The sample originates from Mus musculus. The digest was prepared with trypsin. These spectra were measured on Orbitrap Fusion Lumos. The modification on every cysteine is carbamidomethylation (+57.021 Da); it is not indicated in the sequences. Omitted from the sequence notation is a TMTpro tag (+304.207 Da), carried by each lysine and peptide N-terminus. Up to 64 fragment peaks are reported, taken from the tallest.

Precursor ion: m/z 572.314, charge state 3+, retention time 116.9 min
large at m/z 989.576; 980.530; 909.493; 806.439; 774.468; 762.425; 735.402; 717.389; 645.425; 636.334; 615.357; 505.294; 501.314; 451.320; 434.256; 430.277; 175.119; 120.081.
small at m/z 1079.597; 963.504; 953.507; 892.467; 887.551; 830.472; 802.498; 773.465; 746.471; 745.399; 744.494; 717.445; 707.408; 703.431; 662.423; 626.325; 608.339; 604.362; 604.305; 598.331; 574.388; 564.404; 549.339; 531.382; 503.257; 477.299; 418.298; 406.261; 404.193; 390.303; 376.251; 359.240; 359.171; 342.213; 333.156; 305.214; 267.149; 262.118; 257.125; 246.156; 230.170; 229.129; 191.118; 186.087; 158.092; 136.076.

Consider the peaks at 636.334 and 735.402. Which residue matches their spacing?
The observed gap, 99.068, agrees with the residue mass of valine (V), 99.068.

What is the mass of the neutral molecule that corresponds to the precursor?
Result 1713.920 Da; calc: (m/z − 1.00728) × 3.

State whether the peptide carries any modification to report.
No, none to report.

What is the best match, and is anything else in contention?
* EAMVAFFNAAIAR (0.99)

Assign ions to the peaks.
- imm F, 120.081
- y(1)-NH3, 158.092
- y(1), 175.119
- internal NA, 186.087
- y(2)-NH3, 229.129
- y(2), 246.156
- internal NAA, 257.125
- internal FN, 262.118
- intact tag, 305.214
- internal FNA, 333.156
- y(3)-NH3, 342.213
- y(3), 359.240
- internal FNAA, 404.193
- a(1), 406.261
- y(4), 430.277
- b(1), 434.256
- a(2), 477.299
- y(5), 501.314
- b(2), 505.294
- y(6)-NH3, 598.331
- a(3), 608.339
- y(6), 615.357
- b(3), 636.334
- a(4), 707.408
- b(4)-H2O, 717.389
- b(4), 735.402
- y(7)-NH3, 745.399
- y(7), 762.425
- b(5), 806.439
- y(8)-NH3, 892.467
- y(8), 909.493
- b(6), 953.507
- y(9)-NH3, 963.504
- y(9), 980.530
- y(10), 1079.597

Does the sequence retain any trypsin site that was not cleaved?
No missed cleavages.

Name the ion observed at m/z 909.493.
mz=909.493; ion=y(8); description=the last 8 residues (FFNAAIAR), charge 1+

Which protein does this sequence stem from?
Golgin subfamily A member 2 (Golga2, Q921M4), residues 731 to 743.

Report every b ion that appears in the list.
b1, b2, b3, b4, b5 and b6.